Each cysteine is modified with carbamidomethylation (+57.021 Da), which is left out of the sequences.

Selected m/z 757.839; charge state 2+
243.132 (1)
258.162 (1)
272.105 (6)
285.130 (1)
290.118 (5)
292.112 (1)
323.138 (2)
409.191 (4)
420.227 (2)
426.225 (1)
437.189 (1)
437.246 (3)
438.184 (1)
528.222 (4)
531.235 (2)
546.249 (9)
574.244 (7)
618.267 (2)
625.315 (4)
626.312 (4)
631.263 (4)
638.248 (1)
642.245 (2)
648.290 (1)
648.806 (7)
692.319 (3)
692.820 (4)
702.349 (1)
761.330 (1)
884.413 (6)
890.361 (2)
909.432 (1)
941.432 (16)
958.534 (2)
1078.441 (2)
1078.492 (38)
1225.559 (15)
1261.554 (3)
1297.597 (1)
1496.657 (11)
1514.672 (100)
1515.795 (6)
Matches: {"MSAFHGQMGMYVR": "99%"}
PTMs: none; Calculated monoisotopic mass: 1513.6628 Da; Bonds covered: 8 of 12; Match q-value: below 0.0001; Protein match: Probable glycine dehydrogenase (decarboxylating) subunit 2 (gcvPB, Q9A354); Precursor neutral mass: 1513.663 Da; Order not shown by the fragments: Q7-M8, G9-M10, Y11-R13
Interpreted peaks:
243.132 (1) ?
258.162 (1) ?
272.105 (6) b3-H2O
285.130 (1) ?
290.118 (5) b3
292.112 (1) ?
323.138 (2) ?
409.191 (4) a4
420.227 (2) y3-NH3
426.225 (1) ?
437.189 (1) b4
437.246 (3) y3
438.184 (1) ?
528.222 (4) ?
531.235 (2) y9-NH3 2+
546.249 (9) a5
574.244 (7) b5
618.267 (2) ?
625.315 (4) y5
626.312 (4) ?
631.263 (4) b6
638.248 (1) ?
642.245 (2) ?
648.290 (1) ?
648.806 (7) y11 2+
692.319 (3) y12 2+
692.820 (4) y12 2+ isotope
702.349 (1) ?
761.330 (1) ?
884.413 (6) y7
890.361 (2) b8
909.432 (1) ?
941.432 (16) y8
958.534 (2) ?
1078.441 (2) b10
1078.492 (38) y9
1225.559 (15) y10
1261.554 (3) ?
1297.597 (1) ?
1496.657 (11) ?
1514.672 (100) prec
1515.795 (6) ?

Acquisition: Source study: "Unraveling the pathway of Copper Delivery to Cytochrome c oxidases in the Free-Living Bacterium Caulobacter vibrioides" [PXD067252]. The biological material was derived from Caulobacter vibrioides NA1000. Cleaved with trypsin. The mass spectrometer was timsTOF Pro.